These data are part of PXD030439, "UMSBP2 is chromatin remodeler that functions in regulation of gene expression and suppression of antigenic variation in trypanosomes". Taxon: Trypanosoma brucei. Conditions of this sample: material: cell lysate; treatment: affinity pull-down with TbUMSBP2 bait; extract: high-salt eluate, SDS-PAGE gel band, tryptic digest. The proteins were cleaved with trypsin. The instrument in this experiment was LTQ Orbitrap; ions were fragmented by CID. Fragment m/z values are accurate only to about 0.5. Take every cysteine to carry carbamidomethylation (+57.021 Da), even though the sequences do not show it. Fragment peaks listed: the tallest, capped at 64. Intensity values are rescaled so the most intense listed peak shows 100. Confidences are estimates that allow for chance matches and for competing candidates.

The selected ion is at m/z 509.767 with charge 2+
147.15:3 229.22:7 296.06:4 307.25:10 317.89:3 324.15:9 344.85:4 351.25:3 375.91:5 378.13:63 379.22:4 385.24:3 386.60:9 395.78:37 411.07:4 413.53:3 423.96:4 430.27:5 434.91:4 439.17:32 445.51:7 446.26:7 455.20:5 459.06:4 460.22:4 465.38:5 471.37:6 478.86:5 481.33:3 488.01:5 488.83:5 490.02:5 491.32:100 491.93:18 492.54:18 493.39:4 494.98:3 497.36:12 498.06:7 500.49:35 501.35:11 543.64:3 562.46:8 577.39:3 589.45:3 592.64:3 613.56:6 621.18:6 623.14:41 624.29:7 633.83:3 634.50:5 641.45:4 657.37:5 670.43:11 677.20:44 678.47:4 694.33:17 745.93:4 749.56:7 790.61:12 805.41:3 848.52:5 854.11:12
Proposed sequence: EVIDALACK (0.99)
Modified residues: only the fixed ones
Theoretical neutral mass: 1017.5165 Da
Matched intensity: 55%
Bond coverage: 7 of 8
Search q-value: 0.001
Taxon: Trypanosoma brucei
Fragment assignments: 147.15 is y(1) | 229.22 is b(2) | 307.25 is y(2) | 324.15 is b(3)-H2O | 378.13 is y(3) | 379.22 is y(3) isotope | 395.78 is y(7)++ | 439.17 is b(4)-H2O | 491.32 is y(4) | 500.49 is p-H2O++ | 562.46 is y(5) | 641.45 is b(6) | 677.20 is y(6) | 694.33 is b(7)-H2O | 790.61 is y(7)